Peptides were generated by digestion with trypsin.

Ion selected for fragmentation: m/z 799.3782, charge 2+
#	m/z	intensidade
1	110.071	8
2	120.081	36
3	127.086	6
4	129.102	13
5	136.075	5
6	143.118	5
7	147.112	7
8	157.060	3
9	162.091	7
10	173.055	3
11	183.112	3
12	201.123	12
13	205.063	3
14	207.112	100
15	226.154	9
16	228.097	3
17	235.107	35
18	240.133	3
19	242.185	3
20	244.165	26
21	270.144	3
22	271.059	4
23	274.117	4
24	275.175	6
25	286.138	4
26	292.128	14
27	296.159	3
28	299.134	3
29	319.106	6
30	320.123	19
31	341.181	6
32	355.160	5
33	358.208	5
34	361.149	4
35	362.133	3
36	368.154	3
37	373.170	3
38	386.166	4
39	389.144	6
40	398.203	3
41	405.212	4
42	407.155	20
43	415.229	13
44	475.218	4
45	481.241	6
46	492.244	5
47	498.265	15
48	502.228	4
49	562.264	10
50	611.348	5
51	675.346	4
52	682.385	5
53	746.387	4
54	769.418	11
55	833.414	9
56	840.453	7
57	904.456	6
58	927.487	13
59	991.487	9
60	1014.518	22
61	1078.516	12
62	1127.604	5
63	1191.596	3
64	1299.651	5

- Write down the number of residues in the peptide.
  Residue count: 16.

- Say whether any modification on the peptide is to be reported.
  Yes, it is modified: oxidation on M12.

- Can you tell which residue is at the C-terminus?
  Residue: lysine (K).

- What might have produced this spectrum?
  SFGDLSSASAIM(ox)GNPK, very high

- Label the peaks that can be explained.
  a2	207.112
immonium F	120.081
b2	235.107
y2	244.165
y11-CH4SO	1014.518
b4	407.155
internal FGD	320.123
y5-CH4SO	498.265
b3	292.128
y4	415.229
y10-CH4SO	927.487
y1-H2O	129.102
y11	1078.516
internal LS	201.123
y8-CH4SO	769.418
y5	562.264
y2-H2O	226.154
y10	991.487
y8	833.414
y1	147.112
y9-CH4SO	840.453
internal M(ox)GN	319.106
y9	904.456
b4-H2O	389.144
y3-NH3	341.181
y6-CH4SO	611.348
y3	358.208
y12-CH4SO	1127.604
y7-CH4SO	682.385
y14-CH4SO	1299.651
internal GDL	286.138
y7	746.387
y6	675.346
b3-H2O	274.117
b5-H2O	502.228
internal GDLS	373.170
y4-NH3	398.203
internal GD	173.055
internal M(ox)G	205.063
internal LS-H2O	183.112
y12	1191.596

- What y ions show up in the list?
  y1, y2, y3, y4, y5, y6, y7, y8, y9, y10, y11 and y12.

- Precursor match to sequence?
  The mass error is -2.2 ppm, as the calculated m/z is 799.3800.